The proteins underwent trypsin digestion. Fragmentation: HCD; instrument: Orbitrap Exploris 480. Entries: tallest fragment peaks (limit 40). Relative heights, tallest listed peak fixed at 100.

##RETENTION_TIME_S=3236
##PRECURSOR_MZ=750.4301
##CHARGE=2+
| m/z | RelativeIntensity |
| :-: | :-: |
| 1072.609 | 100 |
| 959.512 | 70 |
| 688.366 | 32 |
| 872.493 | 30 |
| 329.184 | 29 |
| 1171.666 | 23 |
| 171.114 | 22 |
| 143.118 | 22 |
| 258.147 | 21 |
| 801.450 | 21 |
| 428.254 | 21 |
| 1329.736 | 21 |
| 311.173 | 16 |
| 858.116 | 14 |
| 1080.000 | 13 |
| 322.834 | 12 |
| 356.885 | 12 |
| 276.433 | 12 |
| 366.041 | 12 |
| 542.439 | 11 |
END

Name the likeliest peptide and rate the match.
1. AVSAVLSAIEEALAR: 99%

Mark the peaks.
143.118 -> a2 | 171.114 -> b2 | 258.147 -> b3 | 311.173 -> b4-H2O | 329.184 -> b4 | 428.254 -> b5 | 688.366 -> y6 | 801.450 -> y7 | 872.493 -> y8 | 959.512 -> y9 | 1072.609 -> y10 | 1171.666 -> y11 | 1329.736 -> y13